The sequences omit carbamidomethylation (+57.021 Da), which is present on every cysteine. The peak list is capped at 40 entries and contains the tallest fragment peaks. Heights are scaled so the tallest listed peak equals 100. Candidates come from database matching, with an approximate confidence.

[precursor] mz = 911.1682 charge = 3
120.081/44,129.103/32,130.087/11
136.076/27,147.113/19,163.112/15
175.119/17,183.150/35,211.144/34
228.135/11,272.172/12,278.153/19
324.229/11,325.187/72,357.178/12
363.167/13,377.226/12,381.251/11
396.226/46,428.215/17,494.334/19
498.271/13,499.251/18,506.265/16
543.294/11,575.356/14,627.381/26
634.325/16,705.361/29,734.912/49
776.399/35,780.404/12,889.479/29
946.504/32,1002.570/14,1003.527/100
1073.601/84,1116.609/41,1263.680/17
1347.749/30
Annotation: y1 147.113 | y2 278.153 | y3 377.226 | y4 506.265 | y5 634.325 | y6 705.361 | y7 776.399 | y9 946.504 | y10 1003.527 | y11 1116.609 | y12 1263.680 | b5 575.356 | b9 889.479 | b10 1002.570 | b11 1073.601 | b15(2+) 734.912 | y1-H2O 129.103 | y1-NH3 130.087 | internal PI-CO 183.150 | internal PI 211.144 | internal IN 228.135 | internal PIN 325.187 | internal QEV 357.178 | internal APIN 396.226 | internal AQEV 428.215 | internal PINAF 543.294 | immonium F 120.081 | immonium Y 136.076
Ranked matches:
1. KLAYVAAGDLAPINAFIGGLAAQEVMK - 0.99
PTMs: none | Calculated mass: 2730.4779 Da | Precursor mass error: +1.8 ppm | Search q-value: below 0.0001 | Taxon: Homo sapiens

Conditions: Organism(s): Homo sapiens. Experimental condition: strain: Panc-1; material: pancreatic ductal adenocarcinoma cells; treatment: pull-down with bait Flag-PAI-1; extract: anti-Flag immunoprecipitate. Peptides were generated by digestion with trypsin. Fragmentation was carried out by HCD, with Q Exactive Plus as the instrument.